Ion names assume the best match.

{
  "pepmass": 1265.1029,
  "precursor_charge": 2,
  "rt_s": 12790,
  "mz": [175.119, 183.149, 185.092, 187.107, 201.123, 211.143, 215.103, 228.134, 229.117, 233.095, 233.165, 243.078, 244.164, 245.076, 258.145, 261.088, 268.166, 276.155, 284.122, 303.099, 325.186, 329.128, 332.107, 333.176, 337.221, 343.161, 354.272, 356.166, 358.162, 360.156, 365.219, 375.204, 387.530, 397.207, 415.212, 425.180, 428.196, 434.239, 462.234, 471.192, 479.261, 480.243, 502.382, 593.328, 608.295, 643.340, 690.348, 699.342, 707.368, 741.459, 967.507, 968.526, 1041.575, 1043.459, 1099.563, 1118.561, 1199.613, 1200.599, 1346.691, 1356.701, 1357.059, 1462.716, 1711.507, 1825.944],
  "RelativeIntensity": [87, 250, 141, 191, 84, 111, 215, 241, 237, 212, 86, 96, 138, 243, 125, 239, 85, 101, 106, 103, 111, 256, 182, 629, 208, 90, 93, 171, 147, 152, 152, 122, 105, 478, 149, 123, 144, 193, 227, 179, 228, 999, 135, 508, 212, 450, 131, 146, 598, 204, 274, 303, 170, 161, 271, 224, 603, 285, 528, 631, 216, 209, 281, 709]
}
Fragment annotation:
233.095  a2
243.078  b2-18
258.145  y2-18
261.088  b2
268.166  GPL internal
276.155  y2
325.186  PLN internal
332.107  DES internal
333.176  y3
356.166  b3-18
358.162  LDE internal
360.156  MLD internal
365.219  PGPL internal
375.204  LNF internal
462.234  y4-18
471.192  b4-18
479.261  PGPLN internal
480.243  y4
593.328  y5
690.348  y6-17
707.368  y6
967.507  y8
1199.613  y10
1200.599  y21^2+
1346.691  y11
Peptide candidates:
1) EMLDESPGPLNFTMFINLFGEK (0.90)
Elemental formula: C115H173N25O35S2
Calculated monoisotopic mass: 2528.1967 Da
Bond coverage: 10 of 21
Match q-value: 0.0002
Protein match: Myosin regulatory light chain, putative (G4LUD9)
Measured neutral mass: 2528.191 Da

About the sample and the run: The sample originates from Schistosoma mansoni. Conditions of this sample: material: male posterior third (back end); time: adult, 45 days after mouse infection; sex: male. Digestion: trypsin.